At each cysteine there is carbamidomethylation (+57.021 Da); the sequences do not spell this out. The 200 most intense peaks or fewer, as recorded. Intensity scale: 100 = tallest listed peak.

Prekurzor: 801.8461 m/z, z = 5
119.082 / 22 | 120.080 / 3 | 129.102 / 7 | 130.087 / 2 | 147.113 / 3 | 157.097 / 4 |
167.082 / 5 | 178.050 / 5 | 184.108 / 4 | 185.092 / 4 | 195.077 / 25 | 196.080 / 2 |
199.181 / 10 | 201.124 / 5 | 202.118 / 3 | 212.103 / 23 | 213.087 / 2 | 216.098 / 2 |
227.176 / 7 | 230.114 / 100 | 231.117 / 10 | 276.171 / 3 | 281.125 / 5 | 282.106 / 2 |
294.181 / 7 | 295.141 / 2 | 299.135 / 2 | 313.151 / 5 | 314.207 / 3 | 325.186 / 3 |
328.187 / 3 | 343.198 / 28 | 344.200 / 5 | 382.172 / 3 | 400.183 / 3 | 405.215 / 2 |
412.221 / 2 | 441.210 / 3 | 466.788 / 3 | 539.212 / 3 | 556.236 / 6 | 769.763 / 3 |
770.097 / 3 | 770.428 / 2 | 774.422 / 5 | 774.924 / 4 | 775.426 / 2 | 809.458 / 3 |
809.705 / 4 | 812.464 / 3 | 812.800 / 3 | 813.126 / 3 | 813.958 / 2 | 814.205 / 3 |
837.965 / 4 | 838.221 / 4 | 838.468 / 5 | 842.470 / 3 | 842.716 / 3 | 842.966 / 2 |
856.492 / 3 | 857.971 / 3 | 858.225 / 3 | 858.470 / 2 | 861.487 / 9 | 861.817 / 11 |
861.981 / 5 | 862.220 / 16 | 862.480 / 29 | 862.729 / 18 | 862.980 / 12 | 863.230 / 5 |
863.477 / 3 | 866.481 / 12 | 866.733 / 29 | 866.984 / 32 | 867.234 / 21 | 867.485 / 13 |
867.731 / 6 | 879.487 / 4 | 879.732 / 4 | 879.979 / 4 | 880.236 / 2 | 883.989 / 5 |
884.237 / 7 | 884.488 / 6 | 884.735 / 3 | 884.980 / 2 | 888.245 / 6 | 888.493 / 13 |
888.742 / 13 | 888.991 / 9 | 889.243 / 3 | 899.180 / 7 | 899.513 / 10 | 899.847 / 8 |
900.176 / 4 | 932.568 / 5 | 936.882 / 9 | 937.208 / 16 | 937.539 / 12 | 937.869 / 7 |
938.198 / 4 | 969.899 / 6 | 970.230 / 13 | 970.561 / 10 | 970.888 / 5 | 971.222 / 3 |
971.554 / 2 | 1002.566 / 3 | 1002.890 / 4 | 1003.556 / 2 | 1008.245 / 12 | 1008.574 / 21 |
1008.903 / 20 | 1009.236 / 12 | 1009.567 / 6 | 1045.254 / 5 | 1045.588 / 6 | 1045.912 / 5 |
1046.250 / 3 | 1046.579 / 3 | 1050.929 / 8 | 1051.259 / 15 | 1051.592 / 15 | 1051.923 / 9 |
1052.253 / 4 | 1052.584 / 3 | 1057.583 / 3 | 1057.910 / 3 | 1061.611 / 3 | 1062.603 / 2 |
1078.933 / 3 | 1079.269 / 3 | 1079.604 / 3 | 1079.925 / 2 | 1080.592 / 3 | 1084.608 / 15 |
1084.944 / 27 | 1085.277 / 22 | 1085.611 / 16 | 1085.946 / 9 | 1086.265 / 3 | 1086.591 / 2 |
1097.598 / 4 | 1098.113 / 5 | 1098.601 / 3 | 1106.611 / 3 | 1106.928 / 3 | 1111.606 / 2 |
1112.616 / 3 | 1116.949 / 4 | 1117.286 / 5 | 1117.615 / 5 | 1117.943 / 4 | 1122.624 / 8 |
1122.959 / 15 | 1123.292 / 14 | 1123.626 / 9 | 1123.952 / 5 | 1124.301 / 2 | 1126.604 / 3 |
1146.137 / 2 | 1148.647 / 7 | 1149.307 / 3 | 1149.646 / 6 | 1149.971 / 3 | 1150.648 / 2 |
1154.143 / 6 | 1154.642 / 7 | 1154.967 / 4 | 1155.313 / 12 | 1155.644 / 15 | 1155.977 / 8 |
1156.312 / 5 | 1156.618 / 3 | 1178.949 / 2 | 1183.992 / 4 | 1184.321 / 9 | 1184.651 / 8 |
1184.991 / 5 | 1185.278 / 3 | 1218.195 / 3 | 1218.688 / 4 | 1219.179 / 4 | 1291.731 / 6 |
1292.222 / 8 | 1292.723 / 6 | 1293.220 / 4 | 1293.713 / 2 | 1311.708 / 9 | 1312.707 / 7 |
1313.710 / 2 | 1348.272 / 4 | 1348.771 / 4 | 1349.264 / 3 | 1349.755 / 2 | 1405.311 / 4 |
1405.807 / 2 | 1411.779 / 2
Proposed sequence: TQILSPNTQDVLIFKLYQRAKHVYSEAARVLQFK
Conf.: 99%
Modifications: none
Formula: C184H294N50O50
From protein: N-acetylgalactosamine kinase (GALK2, Q01415)
Protein positions: 313-346
Neutral mass: 4004.194 Da
Residues whose order the peaks leave open: T1-Q2, S5-P6, Y17-A20, H22-V23, A27-Q32
Ions assigned:
ion	m/z
y1	147.11
y2	294.18
y8	932.57
y8^2	466.79
y9	1061.61
y10	1148.65
y11	1311.71
y13^2	774.42
y14^2	838.47
y18^2	1097.60
y19^2	1154.14
y19^3	769.76
y20^2	1218.20
y20^3	812.46
y21^2	1291.73
y21^3	861.49
y22^2	1348.27
y22^3	899.18
y23^3	936.88
y24^3	969.90
y25^3	1008.25
y26^3	1050.93
y27^3	1084.61
y28^3	1122.62
y30^3	1183.99
b2	230.11
b3	343.20
y1-H2O	129.10
y1-NH3	130.09
y2-H2O	276.17
y3-NH3	405.22
b2-H2O	212.10
b2-NH3	213.09
b3-H2O	325.19
a2	202.12
internal-SP-CO	157.10
internal-SP-H2O	167.08
internal-SP	185.09
internal-IL-CO	199.18
internal-LS	201.12
internal-NT	216.10
internal-IL	227.18
internal-SPN-H2O	281.13
internal-PNT-H2O	295.14
internal-SPN	299.14
internal-PNT	313.15
internal-ILS	314.21
internal-DVL	328.19
internal-SPNT	400.18
internal-LSPN	412.22
internal-PNTQ	441.21
internal-PNTQD	556.24
imm F	120.08
b2+i	231.12
b3+i	344.20
y19^3+i	770.10
y19^3+2i	770.43
y13^2+i	774.92
y13^2+2i	775.43
y20^3+i	812.80
y21^3+i	861.82
y22^3+i	899.51
y22^3+2i	899.85
y22^3+3i	900.18
y24^3+i	970.23
y24^3+2i	970.56
y24^3+3i	970.89
y25^3+i	1008.57
y25^3+2i	1008.90
y25^3+3i	1009.24
y26^3+i	1051.26
y26^3+2i	1051.59
y26^3+3i	1051.92
y27^3+i	1084.94
y27^3+2i	1085.28
y27^3+3i	1085.61
y28^3+i	1122.96
y28^3+2i	1123.29
y28^3+3i	1123.63
y10+i	1149.65
y10+2i	1150.65
y19^2+i	1154.64
y30^3+i	1184.32
y30^3+2i	1184.65
y30^3+3i	1184.99
y20^2+i	1218.69
y21^2+i	1292.22
y21^2+2i	1292.72
y21^2+3i	1293.22
y11+i	1312.71
y11+2i	1313.71
y22^2+i	1348.77
y22^2+2i	1349.26
y22^2+3i	1349.76

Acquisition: This sample is of Homo sapiens origin. The digest was prepared with trypsin. Fragmentation: HCD.